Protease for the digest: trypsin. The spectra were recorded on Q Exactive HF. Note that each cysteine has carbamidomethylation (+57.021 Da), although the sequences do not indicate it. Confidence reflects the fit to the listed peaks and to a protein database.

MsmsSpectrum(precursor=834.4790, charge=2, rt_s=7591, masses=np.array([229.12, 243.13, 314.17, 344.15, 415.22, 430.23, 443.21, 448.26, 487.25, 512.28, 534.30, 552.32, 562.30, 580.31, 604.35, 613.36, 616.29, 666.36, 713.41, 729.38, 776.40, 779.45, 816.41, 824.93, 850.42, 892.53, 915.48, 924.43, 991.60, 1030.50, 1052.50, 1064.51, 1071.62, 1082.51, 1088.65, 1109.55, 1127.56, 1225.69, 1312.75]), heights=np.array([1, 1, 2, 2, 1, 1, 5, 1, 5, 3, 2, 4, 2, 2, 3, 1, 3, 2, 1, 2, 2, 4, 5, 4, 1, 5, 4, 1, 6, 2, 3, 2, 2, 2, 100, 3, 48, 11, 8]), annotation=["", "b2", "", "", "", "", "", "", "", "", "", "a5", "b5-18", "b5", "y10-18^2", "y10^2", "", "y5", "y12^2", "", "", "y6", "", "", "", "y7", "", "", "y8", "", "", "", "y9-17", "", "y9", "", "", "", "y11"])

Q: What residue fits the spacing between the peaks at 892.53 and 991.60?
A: Difference 99.07, in line with valine (V) (residue mass 99.07).

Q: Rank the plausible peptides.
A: LEISHPVILYQTVR, probability 99%
Probable second peptide in the scan: VDVEVPDVSLEGPEGK [z=2] - b3 314.17, y4 430.23, b4 443.21, y5 487.25, y6 616.29, y7 729.38, y8 816.41, y9 915.48, y10 1030.50, y11 1127.56